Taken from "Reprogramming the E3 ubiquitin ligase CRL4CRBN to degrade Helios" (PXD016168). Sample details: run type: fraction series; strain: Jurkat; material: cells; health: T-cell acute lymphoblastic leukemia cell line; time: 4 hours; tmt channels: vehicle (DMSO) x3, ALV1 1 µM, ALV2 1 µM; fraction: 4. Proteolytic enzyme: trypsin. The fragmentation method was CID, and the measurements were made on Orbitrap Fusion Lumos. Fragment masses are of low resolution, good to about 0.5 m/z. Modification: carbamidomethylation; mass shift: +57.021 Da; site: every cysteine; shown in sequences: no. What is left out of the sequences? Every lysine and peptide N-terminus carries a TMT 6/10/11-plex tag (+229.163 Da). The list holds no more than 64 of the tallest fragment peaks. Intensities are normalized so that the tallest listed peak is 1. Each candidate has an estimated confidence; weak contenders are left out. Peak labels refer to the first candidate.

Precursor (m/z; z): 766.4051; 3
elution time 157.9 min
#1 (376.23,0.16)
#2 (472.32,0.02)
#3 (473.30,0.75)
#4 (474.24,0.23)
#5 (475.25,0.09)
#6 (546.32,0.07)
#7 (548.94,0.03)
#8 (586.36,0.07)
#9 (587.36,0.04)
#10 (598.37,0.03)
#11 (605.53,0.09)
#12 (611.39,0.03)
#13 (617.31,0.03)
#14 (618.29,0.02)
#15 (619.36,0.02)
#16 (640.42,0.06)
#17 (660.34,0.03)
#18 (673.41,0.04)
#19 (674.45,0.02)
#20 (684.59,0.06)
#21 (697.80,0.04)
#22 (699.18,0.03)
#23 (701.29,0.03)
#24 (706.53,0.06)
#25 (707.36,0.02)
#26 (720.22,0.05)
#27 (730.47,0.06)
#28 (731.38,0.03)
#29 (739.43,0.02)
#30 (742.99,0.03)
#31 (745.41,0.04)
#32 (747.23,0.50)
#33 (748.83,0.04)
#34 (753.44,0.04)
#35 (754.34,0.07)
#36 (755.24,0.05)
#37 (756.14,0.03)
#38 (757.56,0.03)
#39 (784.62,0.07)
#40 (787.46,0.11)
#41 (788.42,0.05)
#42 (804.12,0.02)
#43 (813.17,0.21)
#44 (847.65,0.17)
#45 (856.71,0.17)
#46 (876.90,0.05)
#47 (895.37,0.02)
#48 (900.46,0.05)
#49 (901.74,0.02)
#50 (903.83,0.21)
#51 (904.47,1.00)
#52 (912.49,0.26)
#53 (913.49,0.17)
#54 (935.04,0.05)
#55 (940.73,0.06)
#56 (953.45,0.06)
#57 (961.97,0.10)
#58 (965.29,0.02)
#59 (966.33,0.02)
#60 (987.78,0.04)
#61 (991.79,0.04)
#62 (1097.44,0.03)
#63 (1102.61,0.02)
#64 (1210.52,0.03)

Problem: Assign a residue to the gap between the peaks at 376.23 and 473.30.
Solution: For a gap of 97.07, the match is proline (P), with residue mass 97.05.

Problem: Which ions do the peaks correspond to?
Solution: 376.23 (y1) | 473.30 (y2) | 586.36 (y3) | 673.41 (y4) | 730.47 (y5) | 787.46 (y6) | 605.53 (b8^2) | 813.17 (b13^2) | 856.71 (b14^2) | 747.23 (b11-H2O^2) | 847.65 (b14-H2O^2) | 903.83 (b15-H2O^2) | 474.24 (y2+i) | 587.36 (y3+i) | 674.45 (y4+i) | 788.42 (y6+i)

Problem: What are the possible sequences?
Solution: NVQCSFMLDSVGGSLPK
Confidence: firm

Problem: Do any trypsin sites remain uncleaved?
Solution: Zero.

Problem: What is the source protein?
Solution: Mitogen-activated protein kinase kinase kinase 4 (MAP3K4, Q9Y6R4), residues 160 to 176.

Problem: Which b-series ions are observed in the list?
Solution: b8, b13 and b14.